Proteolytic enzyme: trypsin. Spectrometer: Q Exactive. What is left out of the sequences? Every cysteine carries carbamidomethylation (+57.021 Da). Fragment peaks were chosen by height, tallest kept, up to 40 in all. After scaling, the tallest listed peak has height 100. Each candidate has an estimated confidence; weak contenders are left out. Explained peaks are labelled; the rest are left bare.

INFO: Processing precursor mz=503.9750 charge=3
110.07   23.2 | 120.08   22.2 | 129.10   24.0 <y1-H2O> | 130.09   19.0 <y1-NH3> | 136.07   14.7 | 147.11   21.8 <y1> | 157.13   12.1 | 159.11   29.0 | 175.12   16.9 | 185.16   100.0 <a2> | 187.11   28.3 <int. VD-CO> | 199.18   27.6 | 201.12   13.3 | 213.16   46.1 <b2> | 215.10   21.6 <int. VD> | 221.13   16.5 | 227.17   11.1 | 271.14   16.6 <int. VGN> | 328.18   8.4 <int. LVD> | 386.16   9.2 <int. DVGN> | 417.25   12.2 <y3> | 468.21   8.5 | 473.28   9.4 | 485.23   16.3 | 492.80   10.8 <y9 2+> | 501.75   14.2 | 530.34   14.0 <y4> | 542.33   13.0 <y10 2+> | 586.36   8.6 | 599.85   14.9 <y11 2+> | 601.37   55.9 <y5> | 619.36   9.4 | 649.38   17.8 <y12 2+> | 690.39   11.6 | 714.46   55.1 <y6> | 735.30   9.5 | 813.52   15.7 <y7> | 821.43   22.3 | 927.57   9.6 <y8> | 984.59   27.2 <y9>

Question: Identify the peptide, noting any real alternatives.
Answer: VLVDVGNVIAINRK
Est. probability: 0.99